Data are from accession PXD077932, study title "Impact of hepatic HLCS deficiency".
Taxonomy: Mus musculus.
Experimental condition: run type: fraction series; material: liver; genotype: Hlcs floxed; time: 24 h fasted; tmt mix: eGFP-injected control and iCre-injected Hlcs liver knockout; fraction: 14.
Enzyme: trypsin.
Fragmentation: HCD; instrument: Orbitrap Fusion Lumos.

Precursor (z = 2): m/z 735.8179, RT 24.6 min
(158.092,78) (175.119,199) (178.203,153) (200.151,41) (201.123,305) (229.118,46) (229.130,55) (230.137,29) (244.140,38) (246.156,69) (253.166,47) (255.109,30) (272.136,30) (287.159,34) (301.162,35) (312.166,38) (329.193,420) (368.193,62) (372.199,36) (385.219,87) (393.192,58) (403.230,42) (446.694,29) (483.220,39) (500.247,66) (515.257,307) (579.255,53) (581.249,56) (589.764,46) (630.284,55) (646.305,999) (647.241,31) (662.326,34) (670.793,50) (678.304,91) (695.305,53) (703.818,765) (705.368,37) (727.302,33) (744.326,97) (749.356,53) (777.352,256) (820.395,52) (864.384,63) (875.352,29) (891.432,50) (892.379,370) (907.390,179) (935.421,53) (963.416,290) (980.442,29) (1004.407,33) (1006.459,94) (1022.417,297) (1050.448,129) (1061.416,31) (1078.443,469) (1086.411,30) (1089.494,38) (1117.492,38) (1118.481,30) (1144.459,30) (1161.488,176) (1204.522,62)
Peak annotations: y1+ (175.12); y2+ (246.16); y3+ (393.19); y5+ (579.26); y9+ (1086.41); y11++ (678.30); b2+ (229.12); b3+ (385.22); b4+ (500.25); b6+ (777.35); b7+ (892.38); b7++ (446.69); b8+ (963.42); b9+ (1078.44); y1-NH3+ (158.09); y2-NH3+ (229.13); y3-CH4SO+ (329.19); y5-CH4SO+ (515.26); y6-CH4SO+ (630.28); y7-CH4SO+ (744.33); y8-CH4SO+ (907.39); y9-CH4SO+ (1022.42); y11-CH4SO++ (646.31); b3-NH3+ (368.19); b4-NH3+ (483.22); b7-NH3+ (875.35); b9-NH3+ (1061.42); b10-CH4SO+ (1161.49); a2+ (201.12); a6+ (749.36); a7+ (864.38); a8+ (935.42); a9+ (1050.45); precursor-CH4SO++ (703.82); precursor-NH3++ (727.30)
Sequence: DIRDYNDADM(ox)AR (very strong, 99%)
Modifications: oxidation on M10; Error: +0.5 ppm; Matched intensity: 83%; Protein match: LRP chaperone MESD (Mesd, Q9ERE7); Residues: 45-56; Organism: Mus musculus; Order taken from the database: Y5-N6